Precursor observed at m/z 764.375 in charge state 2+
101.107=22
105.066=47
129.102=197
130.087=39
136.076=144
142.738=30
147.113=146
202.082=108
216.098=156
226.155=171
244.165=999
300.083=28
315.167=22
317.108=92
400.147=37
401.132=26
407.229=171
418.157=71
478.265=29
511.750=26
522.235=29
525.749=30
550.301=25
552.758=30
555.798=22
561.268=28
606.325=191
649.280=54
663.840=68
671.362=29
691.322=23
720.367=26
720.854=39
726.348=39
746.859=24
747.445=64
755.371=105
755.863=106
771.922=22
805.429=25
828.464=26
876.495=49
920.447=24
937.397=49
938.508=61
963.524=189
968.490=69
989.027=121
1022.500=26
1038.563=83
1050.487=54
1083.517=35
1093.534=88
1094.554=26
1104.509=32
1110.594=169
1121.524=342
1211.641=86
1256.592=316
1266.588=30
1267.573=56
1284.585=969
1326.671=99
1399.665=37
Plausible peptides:
#1 SNDTFSERLAYPK (confidence 99%)
Modified residues: none | Neutral mass: 1526.735 Da | Residues the ladder does not order: none
Ion assignments:
101.107 → immonium K
129.102 → y1-H2O
130.087 → y1-NH3
136.076 → immonium Y
147.113 → y1
202.082 → b2
226.155 → y2-H2O
244.165 → y2
300.083 → b3-NH3
317.108 → b3
400.147 → b4-H2O
401.132 → b4-NH3
407.229 → y3
418.157 → b4
478.265 → y4
525.749 → b9²⁺
555.798 → y9²⁺
561.268 → b10²⁺
606.325 → y10²⁺
663.840 → y11²⁺
691.322 → b12²⁺
720.854 → y12²⁺
747.445 → y6
755.371 → parent-H2O²⁺
755.863 → parent-NH3²⁺
876.495 → y7
937.397 → b8
963.524 → y8
1050.487 → b9
1093.534 → a10
1110.594 → y9
1121.524 → b10
1211.641 → y10
1256.592 → a11
1266.588 → b11-H2O
1284.585 → b11
1326.671 → y11

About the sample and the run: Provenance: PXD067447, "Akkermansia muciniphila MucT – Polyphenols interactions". The sample was taken from Akkermansia muciniphila ATCC BAA-835. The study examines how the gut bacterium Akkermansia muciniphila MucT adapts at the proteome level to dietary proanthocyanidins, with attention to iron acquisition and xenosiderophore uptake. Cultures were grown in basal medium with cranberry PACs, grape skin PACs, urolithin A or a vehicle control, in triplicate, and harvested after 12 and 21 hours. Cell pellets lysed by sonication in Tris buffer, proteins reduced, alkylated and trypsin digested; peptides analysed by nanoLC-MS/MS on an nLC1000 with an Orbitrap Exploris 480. Recorded for this sample: strain: MucT (ATCC BAA-835); material: cells; medium: basal medium; treatment: vehicle control; time: 12 h. Digestion was done with trypsin. Note that the data were acquired on Orbitrap Exploris 480 with HCD fragmentation.